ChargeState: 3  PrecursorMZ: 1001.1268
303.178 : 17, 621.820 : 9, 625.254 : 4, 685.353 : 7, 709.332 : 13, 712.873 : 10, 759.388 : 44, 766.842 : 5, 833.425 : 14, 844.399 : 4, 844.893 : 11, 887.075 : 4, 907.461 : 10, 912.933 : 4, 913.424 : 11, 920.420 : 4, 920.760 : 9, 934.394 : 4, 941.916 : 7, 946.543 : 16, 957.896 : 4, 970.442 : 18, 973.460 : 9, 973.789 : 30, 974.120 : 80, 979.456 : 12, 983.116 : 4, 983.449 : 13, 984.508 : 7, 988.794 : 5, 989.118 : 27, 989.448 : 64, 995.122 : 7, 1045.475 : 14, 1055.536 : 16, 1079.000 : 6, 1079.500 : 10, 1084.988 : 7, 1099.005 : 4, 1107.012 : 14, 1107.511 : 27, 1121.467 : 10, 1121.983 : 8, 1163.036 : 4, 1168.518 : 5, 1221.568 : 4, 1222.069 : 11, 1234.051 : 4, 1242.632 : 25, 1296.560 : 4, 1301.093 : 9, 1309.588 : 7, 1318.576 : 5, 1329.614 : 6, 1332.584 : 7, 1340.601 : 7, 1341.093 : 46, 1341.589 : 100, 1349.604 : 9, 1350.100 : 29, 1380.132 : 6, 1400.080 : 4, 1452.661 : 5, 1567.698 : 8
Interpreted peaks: 1341.59 (b25-17^2), 1341.09 (b25-18^2), 1350.10 (b25^2), 1107.51 (y19^2), 970.44 (b19-17^2), 303.18 (y2), 1045.48 (y8), 709.33 (y11^2), 913.42 (y15^2), 1222.07 (y21^2), 844.89 (y14^2), 1079.50 (y18^2 iso1), 1301.09 (y23^2), 920.76 (y25^3 iso1), 1567.70 (b16-17), 995.12 (prec-18^3), 1079.00 (y18^2), 1380.13 (y25^2), 1329.61 (y24^2), 1452.66 (b15-17), 766.84 (y12^2), 1163.04 (y20-17^2), 1296.56 (b13-17), 920.42 (y25^3), 1099.01 (y19-17^2), 912.93 (b18-17^2)
Putative peptide: QNTGSATQGPAYHGVN[Deamidated]RTDEM[Oxidation]LHTDQR (0.85); none of these (0.15)
Formula: C121H189N41O47S; Monoisotopic mass: 3000.3380 Da; Precursor mass error: +6.8 ppm; Share of listed intensity explained: 43%; Bond coverage: 12 of 26; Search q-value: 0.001; From protein: AT-rich interactive domain-containing protein 1A (Arid1a, A2BH40); Position in protein: 1513-1539; Protein's organism: Mus musculus; Residues whose order the peaks leave open: Q1-N2, S5-A6, T7-Q8, P10-Y12, G14-V15, R17-D19, E20-D25, Q26-R27

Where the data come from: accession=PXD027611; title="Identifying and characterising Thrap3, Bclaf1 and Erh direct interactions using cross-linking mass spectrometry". Taxon: Mus musculus. The protein sample was treated with trypsin for digestion. Fragmentation: CID; instrument: Orbitrap Fusion Lumos.